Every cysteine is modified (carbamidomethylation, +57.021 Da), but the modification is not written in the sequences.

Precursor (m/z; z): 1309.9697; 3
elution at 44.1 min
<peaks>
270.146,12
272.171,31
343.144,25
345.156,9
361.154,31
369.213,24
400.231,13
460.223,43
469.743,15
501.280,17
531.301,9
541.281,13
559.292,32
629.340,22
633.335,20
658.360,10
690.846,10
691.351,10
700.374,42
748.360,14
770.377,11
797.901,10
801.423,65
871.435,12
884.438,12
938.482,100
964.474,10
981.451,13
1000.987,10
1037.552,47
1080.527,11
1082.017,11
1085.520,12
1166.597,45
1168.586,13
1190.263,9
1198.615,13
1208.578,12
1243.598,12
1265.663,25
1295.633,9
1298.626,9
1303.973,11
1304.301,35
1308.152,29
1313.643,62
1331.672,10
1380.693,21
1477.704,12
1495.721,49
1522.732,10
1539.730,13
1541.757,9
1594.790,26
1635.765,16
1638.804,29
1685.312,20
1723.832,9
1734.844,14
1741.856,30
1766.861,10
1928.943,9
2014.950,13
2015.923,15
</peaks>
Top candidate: VTCVVVDISKD[Dehydrated]DPEVQFSWFVDDVEVHTAQTQPR
Reliability: 40%
Could also be: VTCVVVD[Dehydrated]ISKDDPEVQFSWFVDDVEVHTAQTQPR (40%); VTCVVVDISKDD[Dehydrated]PEVQFSWFVDDVEVHTAQTQPR (10%)
The doubt is over which residue is modified.
Neutral mass: 3926.887 Da
Annotation for the leading candidate: 938.482: y8 | 801.423: y7 | 1313.643: b12 | 1495.721: y13 | 1037.552: y9 | 1166.597: y10 | 460.223: b4 | 700.374: y6 | 1304.301: precursor-NH3+++ | 559.292: b5 | 272.171: y2 | 361.154: b3 | 1741.856: y15 | 1638.804: b15 | 1594.790: y14 | 343.144: b3-H2O | 1265.663: y11 | 629.340: y5 | 1380.693: y12 | 1685.312: y29++ | 633.335: y11++ | 501.280: y4 | 1635.765: y28++ | 469.743: y8++ | 748.360: y13++ | 1734.844: y30++ | 400.231: y3 | 1198.615: b11 | 1539.730: b14 | 541.281: b5-H2O | 2014.950: y17 | 1085.520: b19-NH3++ | 1208.578: b21-NH3++ | 871.435: y15++ | 1477.704: y13-H2O | 1303.973: precursor-H2O+++ | 770.377: b14++ | 658.360: b6 | 964.474: y16++ | 691.351: y12++ iso1 | 690.846: y12++ | 1522.732: b14-NH3 | 797.901: y14++ | 1000.987: b18++ | 1766.861: b16 | 1723.832: y15-H2O | 531.301: a5 | 1295.633: b12-H2O

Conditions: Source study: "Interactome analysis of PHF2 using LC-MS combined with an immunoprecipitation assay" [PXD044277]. The material is from Homo sapiens. Digestion was done with trypsin. MS instrument: Q Exactive | fragmentation: HCD.